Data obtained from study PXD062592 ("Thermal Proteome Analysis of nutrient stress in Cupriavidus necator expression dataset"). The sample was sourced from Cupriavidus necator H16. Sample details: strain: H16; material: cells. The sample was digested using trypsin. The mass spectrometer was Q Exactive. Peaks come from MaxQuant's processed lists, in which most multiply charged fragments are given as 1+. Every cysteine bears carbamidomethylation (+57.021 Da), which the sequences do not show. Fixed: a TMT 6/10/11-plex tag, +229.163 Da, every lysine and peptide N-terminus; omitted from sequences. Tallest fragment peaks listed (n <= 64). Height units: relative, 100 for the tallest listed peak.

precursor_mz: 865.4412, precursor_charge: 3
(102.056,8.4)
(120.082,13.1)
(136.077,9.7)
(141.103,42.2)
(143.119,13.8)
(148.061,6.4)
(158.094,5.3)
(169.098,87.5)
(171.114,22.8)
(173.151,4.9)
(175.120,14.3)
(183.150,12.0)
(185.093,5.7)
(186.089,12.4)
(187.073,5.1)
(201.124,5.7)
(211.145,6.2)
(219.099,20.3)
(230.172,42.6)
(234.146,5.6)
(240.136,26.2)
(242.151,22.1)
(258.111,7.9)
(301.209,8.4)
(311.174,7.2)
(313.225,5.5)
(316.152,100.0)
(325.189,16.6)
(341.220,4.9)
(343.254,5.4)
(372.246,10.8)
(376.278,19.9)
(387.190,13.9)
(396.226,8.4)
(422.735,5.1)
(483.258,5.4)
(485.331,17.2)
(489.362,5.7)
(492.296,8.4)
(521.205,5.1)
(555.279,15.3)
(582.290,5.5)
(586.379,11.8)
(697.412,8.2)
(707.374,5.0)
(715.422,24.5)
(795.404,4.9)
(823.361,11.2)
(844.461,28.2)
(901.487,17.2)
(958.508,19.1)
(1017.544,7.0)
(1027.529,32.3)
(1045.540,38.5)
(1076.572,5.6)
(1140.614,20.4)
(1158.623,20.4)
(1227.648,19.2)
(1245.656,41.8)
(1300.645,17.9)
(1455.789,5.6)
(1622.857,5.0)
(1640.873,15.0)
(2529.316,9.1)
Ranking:
1. AALTEEGGSISPINAGEAAAPAAPAE (prob. 99%)
Intensity explained: 78% | Cleavages seen: 18 of 25 | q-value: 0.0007 | Observed mass: 2593.302 Da | Specificity: one end was not made by the enzyme | Residues the ladder does not order: P12-I13, N14-A15, G16-A20, P21-A22
Identified fragments:
ion	m/z
y1 +E	148.061
y2 +A	219.099
y3 +P	316.152
y4 +A	387.190
y6 +PA	555.279
b1 +A	301.209
b2 +A	372.246
b3 +L	485.331
b4 +T	586.379
b5 +E	715.422
b6 +E	844.461
b7 +G	901.487
b8 +G	958.508
b9 +S	1045.540
b10 +I	1158.623
b11 +S	1245.656
b13 +PI	1455.789
b15 +NA	1640.873
b5-H2O	697.412
b9-H2O	1027.529
b10-H2O	1140.614
b11-H2O	1227.648
b15-H2O	1622.857
a9	1017.544
internal-AP-CO	141.103
internal-NA-CO	158.094
internal-AP	169.098
internal-PI-CO	183.150
internal-SP	185.093
internal-NA	186.089
internal-EG	187.073
internal-SI	201.124
internal-PI	211.145
internal-AAP	240.136
internal-AGE	258.111
internal-AAAP	311.174
internal-PIN	325.189
internal-PINA	396.226
internal-PINAGE	582.290
E immonium	102.056
intact tag	230.172